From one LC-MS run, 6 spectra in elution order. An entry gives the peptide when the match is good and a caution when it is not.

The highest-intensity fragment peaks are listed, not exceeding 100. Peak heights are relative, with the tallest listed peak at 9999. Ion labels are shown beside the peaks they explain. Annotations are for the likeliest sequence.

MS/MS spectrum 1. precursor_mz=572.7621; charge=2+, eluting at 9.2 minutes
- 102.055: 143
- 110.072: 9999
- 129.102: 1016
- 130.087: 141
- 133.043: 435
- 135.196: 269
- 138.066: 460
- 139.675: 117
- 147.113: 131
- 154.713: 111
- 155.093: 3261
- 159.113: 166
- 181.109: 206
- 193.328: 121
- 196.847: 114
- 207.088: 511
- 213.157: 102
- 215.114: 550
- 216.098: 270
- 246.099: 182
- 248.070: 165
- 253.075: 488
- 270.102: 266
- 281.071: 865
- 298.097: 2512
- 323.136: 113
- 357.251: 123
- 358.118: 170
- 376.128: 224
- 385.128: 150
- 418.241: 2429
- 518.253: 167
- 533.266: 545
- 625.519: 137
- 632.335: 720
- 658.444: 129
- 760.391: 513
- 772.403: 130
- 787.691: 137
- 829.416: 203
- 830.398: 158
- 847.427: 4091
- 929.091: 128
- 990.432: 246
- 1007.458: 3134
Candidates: none found

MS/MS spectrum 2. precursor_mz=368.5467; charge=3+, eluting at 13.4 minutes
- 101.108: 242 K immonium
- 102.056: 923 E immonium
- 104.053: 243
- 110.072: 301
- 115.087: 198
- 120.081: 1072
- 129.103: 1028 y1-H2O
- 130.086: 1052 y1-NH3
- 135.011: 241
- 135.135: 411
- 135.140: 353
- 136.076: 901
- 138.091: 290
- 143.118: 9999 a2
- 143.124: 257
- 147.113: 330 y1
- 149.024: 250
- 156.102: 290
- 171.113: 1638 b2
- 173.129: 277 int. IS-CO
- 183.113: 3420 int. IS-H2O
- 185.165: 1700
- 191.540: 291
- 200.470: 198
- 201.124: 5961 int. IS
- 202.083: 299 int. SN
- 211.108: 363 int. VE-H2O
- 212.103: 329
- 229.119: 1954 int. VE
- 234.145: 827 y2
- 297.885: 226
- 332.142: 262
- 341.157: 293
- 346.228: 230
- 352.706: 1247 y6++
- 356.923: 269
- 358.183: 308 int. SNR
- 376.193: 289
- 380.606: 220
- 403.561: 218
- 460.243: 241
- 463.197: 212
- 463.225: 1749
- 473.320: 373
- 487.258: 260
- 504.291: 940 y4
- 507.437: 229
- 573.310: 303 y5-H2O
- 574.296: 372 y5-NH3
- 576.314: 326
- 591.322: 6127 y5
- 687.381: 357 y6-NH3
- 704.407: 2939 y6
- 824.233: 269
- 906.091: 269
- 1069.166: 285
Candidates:
#1 AVEVISNRSK as its M+1 isotope - 99%
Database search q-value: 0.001
Source protein: Ribosomal L1 domain-containing protein 1 (Rsl1d1, Q8BVY0)
Location: 39-48
Organism: Mus musculus
Residues whose order the peaks leave open: A1-V2, E3-V4, N7-R8

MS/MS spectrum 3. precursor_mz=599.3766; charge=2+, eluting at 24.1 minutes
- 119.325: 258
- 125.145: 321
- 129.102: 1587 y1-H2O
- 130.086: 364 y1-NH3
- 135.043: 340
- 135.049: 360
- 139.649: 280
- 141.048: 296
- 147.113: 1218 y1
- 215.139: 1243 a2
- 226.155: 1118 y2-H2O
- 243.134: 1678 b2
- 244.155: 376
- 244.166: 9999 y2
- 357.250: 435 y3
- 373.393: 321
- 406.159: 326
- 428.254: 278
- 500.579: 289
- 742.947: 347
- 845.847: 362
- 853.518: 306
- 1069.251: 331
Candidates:
#1 EIAKKAQALPK as its M+1 isotope - 55%

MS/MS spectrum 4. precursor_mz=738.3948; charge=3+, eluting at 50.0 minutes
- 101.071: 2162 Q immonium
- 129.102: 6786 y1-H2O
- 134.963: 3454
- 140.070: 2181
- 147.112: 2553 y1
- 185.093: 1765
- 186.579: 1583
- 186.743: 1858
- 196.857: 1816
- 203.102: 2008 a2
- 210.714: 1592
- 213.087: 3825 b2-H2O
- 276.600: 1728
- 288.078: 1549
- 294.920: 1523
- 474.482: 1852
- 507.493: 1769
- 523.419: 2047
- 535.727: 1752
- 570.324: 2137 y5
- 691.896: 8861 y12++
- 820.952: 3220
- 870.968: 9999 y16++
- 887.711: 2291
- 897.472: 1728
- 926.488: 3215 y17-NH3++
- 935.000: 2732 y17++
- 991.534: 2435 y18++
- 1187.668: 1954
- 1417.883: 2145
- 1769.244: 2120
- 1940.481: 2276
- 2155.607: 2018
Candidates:
#1 ETLQTAADGTRLTRQPQTPK as its M+1 isotope - 90%
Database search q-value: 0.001
Source protein: Proliferation marker protein Ki-67 (Mki67, E9PVX6)
Location: 1647-1666
Organism: Mus musculus
Residues whose order the peaks leave open: E1-T2, T5-D8, G9-Q15, P16-P19

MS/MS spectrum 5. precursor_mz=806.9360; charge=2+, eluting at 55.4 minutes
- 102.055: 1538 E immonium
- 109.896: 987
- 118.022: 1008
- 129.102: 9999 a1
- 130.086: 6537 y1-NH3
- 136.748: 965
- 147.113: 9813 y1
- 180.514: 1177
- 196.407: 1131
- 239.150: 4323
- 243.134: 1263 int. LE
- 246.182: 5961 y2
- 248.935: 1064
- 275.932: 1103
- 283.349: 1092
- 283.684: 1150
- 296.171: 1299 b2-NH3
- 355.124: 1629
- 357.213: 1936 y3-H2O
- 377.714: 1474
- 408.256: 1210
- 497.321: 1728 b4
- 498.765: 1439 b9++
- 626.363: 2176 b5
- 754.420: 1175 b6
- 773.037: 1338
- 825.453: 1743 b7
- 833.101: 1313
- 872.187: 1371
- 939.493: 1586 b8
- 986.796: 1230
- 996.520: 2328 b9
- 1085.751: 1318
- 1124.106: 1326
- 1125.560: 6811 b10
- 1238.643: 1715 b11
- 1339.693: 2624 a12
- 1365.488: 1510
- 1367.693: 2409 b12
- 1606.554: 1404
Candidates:
#1 [Carbamidomethyl]-VRALEQANGELEVK - 35%

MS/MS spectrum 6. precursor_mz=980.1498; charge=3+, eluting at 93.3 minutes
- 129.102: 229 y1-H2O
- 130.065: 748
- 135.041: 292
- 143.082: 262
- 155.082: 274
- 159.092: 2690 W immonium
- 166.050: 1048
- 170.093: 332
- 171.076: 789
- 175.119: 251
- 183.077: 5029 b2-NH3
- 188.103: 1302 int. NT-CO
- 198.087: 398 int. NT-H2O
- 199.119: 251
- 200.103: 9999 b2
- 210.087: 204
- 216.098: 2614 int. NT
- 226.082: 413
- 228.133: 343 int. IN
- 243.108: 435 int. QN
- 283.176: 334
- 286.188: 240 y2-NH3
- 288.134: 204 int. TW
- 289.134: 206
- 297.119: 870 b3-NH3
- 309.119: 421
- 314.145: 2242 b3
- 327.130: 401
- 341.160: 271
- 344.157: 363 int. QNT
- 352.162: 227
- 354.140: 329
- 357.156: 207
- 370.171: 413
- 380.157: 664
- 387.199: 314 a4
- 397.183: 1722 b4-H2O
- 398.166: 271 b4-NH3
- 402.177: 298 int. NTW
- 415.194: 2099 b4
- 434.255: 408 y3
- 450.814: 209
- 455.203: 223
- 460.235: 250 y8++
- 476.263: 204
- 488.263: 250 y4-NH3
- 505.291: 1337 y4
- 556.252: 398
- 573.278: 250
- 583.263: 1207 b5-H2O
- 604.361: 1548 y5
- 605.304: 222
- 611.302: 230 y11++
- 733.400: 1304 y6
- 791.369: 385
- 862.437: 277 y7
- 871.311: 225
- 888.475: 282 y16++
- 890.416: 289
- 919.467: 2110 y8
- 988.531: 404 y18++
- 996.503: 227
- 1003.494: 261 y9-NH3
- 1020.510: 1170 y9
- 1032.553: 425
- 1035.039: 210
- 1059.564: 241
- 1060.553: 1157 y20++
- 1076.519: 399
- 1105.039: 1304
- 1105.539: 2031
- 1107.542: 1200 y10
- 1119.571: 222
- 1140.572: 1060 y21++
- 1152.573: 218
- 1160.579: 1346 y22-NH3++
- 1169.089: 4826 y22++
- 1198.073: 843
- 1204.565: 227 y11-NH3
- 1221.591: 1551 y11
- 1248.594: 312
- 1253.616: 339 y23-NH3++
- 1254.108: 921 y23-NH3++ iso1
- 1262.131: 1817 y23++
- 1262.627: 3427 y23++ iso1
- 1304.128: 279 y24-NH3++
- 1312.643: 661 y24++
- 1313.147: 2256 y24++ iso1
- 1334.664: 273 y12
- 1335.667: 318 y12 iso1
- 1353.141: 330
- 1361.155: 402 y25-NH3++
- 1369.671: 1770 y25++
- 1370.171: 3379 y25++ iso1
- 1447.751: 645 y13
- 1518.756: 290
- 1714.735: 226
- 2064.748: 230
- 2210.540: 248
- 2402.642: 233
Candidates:
#1 AQNTWGC[Carbamidomethyl]GSSLRTALINSTGEEVAMRK as its M+1 isotope - 99%
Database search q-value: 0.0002
Source protein: Prelamin-A/C (Lmna, P48678)
Location: 516-542
Organism: Mus musculus
Residues whose order the peaks leave open: A1-Q2, G8-S9, S10-L11, R12-A14, M25-K27

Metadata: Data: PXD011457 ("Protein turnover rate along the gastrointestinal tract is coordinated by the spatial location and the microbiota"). Organism(s): Mus musculus. The study measures protein turnover and expression of intestinal epithelial cell proteins in mice by in vivo stable isotope labelling over time. Five intestinal segments are compared, and germ-free mice are compared with conventionally raised mice. Recorded for this sample: fraction: SAX fraction pH 11. The digesting enzyme was trypsin. Ions fragmented via HCD.